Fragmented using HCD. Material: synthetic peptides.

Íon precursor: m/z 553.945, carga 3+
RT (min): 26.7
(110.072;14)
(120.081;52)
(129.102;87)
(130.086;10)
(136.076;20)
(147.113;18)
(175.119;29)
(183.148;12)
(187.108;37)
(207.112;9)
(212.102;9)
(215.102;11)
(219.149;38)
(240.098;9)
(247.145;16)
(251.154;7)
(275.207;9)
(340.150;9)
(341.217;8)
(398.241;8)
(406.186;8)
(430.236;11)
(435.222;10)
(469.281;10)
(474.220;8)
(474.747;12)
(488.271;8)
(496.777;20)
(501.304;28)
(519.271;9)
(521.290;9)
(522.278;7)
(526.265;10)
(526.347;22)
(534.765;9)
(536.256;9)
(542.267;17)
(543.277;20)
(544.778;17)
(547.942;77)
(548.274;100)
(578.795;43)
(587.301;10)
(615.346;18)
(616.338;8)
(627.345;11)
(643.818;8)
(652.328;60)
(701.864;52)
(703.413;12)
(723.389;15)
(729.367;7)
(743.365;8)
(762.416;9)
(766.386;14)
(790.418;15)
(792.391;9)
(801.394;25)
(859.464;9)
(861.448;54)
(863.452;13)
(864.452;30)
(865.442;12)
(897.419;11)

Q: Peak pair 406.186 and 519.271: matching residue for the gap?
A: The peaks are 113.085 apart, matching leucine or isoleucine (L/I) with residue mass 113.084.

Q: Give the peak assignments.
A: y1 at 175.12 | y3 at 406.19 | y4 at 519.27 | y6 at 792.39 | y7^2 at 474.75 | y8^2 at 543.28 | y9^2 at 578.80 | y10^2 at 652.33 | y10^3 at 435.22 | y11^2 at 701.86 | y12^2 at 766.39 | b12^2 at 743.37 | y8-NH3^2 at 534.77 | y10-NH3^2 at 643.82 | b2-H2O at 240.10 | b3-NH3 at 340.15 | parent-H2O^3 at 547.94 | parent-NH3^3 at 548.27 | int. VF-CO at 219.15 | int. VF at 247.15 | H immonium at 110.07 | F immonium at 120.08

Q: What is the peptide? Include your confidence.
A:
- QEVFAHRC[Carbamidomethyl]LLAC[Carbamidomethyl]R [99%]